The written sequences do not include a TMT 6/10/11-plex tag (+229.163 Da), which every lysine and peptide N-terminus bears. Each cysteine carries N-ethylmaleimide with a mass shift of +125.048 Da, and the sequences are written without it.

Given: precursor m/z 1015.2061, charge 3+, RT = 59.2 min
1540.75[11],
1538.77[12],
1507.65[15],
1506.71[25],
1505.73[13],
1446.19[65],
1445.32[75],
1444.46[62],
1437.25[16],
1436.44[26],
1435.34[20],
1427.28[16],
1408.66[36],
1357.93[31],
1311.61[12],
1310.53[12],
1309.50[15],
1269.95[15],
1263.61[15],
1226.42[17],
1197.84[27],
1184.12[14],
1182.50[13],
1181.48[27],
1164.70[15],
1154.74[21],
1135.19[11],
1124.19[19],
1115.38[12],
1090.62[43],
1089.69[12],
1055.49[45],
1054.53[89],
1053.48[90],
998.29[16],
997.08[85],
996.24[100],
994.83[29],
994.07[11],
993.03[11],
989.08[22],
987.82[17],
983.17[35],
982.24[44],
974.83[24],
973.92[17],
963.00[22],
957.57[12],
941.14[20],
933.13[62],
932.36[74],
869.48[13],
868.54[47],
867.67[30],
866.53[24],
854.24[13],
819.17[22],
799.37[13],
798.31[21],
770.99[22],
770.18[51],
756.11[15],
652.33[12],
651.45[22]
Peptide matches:
#1 TTSFAESCKPVQQPSAFGSMK	almost certain, 99%
Elemental formula: C126[13C]12H218N29[15N]3O40S2; Calculated monoisotopic mass: 3042.5763 Da; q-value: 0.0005; Protein match: Glycogen synthase kinase-3 beta (Gsk3b, Q9WV60); Position in protein: 7-27
Fragment annotation:
mz,ion
651.45,y4
798.31,y5
1053.48,y8
1309.50,y10
1408.66,y11
1505.73,y12
1089.69,y15++
1263.61,y18++
1538.77,b9
996.24,b13++
770.18,b9++ or y16+++
932.36,y13++ or b12++
1181.48,b8 or y9
652.33,y4 isotope
799.37,y5 isotope
1310.53,y10 isotope

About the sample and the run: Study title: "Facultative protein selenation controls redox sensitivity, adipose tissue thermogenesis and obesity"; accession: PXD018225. Organism of origin: Mus musculus. The proteins underwent trypsin digestion. The measurements used LTQ Orbitrap Velos as the mass spectrometer and CID for fragmentation. Low-resolution MS/MS; allow 0.5 m/z on fragment masses.